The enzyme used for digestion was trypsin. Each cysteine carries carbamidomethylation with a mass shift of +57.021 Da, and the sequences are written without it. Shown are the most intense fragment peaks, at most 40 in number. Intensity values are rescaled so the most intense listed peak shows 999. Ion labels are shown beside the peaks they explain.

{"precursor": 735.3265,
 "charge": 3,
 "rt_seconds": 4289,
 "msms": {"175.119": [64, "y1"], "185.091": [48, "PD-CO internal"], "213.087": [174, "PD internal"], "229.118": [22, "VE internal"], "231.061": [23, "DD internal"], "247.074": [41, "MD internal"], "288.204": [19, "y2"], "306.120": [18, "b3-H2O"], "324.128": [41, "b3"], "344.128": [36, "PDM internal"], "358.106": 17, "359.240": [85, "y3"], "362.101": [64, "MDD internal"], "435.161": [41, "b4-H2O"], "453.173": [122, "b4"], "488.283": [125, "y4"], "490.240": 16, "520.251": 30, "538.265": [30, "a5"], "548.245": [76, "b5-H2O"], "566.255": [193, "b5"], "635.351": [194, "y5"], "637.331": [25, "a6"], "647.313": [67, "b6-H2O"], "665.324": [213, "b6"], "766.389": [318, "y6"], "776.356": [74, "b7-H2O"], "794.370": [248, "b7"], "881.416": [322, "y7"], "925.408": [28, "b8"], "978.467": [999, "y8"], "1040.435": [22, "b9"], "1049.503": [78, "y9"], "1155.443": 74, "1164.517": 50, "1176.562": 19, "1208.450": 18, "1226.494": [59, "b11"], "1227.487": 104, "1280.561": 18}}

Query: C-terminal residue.
Arginine (R)

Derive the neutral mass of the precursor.
2202.958 Da [(m/z − 1.00728) × 3].

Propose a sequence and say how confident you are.
- EGHEIVEMDDAPDMFEALR | firm

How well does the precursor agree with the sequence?
m/z calculated: 735.3260. Resulting error: +0.7 ppm.

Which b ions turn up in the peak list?
b3, b4, b5, b6, b7, b8, b9 and b11.